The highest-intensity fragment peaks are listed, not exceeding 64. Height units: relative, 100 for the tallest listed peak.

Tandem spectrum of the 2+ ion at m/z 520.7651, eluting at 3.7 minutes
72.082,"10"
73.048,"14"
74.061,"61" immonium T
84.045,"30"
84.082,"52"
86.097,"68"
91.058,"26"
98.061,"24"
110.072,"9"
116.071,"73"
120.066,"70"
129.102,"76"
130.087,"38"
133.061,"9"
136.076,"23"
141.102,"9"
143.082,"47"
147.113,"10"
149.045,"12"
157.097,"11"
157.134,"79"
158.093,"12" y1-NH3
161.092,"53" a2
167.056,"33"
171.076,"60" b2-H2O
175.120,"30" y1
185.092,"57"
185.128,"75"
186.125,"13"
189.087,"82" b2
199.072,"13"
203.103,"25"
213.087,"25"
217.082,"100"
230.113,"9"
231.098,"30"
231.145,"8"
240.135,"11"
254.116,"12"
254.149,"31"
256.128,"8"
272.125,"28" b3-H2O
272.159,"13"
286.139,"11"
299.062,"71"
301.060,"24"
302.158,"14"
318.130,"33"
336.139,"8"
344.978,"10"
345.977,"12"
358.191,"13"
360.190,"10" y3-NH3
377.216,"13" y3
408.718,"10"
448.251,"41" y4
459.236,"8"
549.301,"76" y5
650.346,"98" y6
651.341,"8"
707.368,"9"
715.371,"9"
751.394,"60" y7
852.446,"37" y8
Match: STTTTTATTR [0.99]
PTMs: none | Precursor error: +1.0 ppm | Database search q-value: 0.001 | Neutral mass: 1039.516 Da | Order not fixed by the main ion series: S1-T2

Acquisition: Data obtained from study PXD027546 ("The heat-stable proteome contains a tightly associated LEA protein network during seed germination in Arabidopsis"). This one is from Arabidopsis thaliana. Sample conditions: strain: Col-0; genotype: wild type; extract: heat-stable protein fraction. The proteins had been digested by trypsin. Tandem mass spectra were obtained on Q Exactive HF by means of HCD fragmentation.